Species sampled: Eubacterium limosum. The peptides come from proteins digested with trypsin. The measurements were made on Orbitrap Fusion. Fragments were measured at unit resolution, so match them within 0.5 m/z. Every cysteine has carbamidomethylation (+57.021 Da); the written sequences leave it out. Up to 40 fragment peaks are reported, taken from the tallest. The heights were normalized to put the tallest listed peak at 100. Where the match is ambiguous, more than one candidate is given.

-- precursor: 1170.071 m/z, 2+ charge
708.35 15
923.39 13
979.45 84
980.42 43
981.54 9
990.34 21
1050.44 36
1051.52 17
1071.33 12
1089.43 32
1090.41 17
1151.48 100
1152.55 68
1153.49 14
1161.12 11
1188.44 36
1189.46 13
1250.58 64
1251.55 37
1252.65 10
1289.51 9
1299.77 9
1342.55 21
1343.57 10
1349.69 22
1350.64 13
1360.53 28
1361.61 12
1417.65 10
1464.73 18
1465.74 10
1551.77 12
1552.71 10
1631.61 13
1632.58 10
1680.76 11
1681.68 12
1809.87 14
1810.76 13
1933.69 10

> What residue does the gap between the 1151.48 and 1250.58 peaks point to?
Here the gap is 99.10, a match for valine (V) with its residue mass of 99.07.

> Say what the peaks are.
708.35 y6+, 979.45 y9+, 1050.44 y10+, 1151.48 y11+, 1250.58 y12+, 1349.69 y13+, 1464.73 y14+, 1551.77 y15+, 1680.76 y16+, 1809.87 y17+, 990.34 b9+, 1089.43 b10+, 1188.44 b11+, 1289.51 b12+, 1360.53 b13+, 1417.65 b14+, 1631.61 b16+, 1071.33 b10-H2O+, 1342.55 b13-H2O+, 1161.12 precursor-H2O++, 980.42 y9+ isotope, 1051.52 y10+ isotope, 1090.41 b10+ isotope, 1152.55 y11+ isotope, 1189.46 b11+ isotope, 1251.55 y12+ isotope, 1343.57 b13-H2O+ isotope, 1350.64 y13+ isotope, 1361.61 b13+ isotope, 1465.74 y14+ isotope, 1552.71 y15+ isotope, 1632.58 b16+ isotope, 1681.68 y16+ isotope, 1810.76 y17+ isotope

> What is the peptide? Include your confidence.
MGLEVEESDVVTAGDVTAEFLK - firm

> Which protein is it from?
HAD family hydrolase (B2M23_04040, A0AAC9QSC1), residues 68 to 89; it is shared, with other genes numbering 1.

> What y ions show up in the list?
y6, y9, y10, y11, y12, y13, y14, y15, y16 and y17.

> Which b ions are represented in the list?
b9, b10, b11, b12, b13, b14 and b16.